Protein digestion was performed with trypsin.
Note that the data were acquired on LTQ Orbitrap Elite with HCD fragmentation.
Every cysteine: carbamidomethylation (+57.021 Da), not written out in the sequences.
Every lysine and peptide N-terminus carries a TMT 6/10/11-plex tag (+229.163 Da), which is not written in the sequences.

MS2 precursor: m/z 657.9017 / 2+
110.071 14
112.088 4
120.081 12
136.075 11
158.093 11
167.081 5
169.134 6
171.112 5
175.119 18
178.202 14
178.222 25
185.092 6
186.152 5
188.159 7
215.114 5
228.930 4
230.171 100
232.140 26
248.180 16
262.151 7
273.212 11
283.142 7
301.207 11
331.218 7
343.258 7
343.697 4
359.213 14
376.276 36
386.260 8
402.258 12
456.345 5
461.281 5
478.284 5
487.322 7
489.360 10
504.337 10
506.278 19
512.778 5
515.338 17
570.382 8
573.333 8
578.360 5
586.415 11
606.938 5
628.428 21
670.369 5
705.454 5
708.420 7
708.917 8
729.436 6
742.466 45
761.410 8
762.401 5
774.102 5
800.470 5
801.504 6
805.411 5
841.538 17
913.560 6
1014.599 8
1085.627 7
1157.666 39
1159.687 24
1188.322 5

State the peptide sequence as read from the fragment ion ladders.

Charge 2+ and m/z 657.9017 put the neutral mass of the precursor at 1313.789 Da.

The y ladder begins at 19.018 (water plus a proton) and is read from the C-terminus:
y1 175.119: +156.101 = R
y2 232.140: +57.021 = G
y? 573.333: +341.193 = a gap that this step does not resolve
y? 800.470: +227.137 = a gap that fits A + R, or L/I + N, or Q + V (order open)
y? 913.560: +113.090 = L/I
y? 1014.599: +101.039 = T
What is left from the last y ion to MH+: 300.20 = A with the terminal +229.16

The b ions, taken from the N-terminus, build up from a proton (1.007):
b1 301.207: +300.200 = A with the terminal +229.16
b2 402.258: +101.051 = T
b3 515.338: +113.080 = L/I
b4 628.428: +113.090 = L/I
b5 742.466: +114.038 = N
b6 841.538: +99.072 = V

From b 841.538, y 232.140 and the neutral mass: 242.13 = a gap that fits E + L/I (order open)

What the steps support is ATLLNV<gap 242.13>GR; they leave the rest open. Mass does not tell L from I, so L stands for either.

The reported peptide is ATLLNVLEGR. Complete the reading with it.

- LE: calculated 242.127, observed 242.13
The peptide's calculated mass is 1313.787 Da.

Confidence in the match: confident, 99%
Peak annotations: 112.088 -> immonium R-NH3, 158.093 -> y1-NH3, 175.119 -> y1, 215.114 -> y2-NH3, 230.171 -> cleaved tag, 232.140 -> y2, 273.212 -> a1, 301.207 -> b1, 402.258 -> b2, 515.338 -> b3, 573.333 -> y5, 628.428 -> b4, 742.466 -> b5, 800.470 -> y7, 841.538 -> b6, 913.560 -> y8, 1014.599 -> y9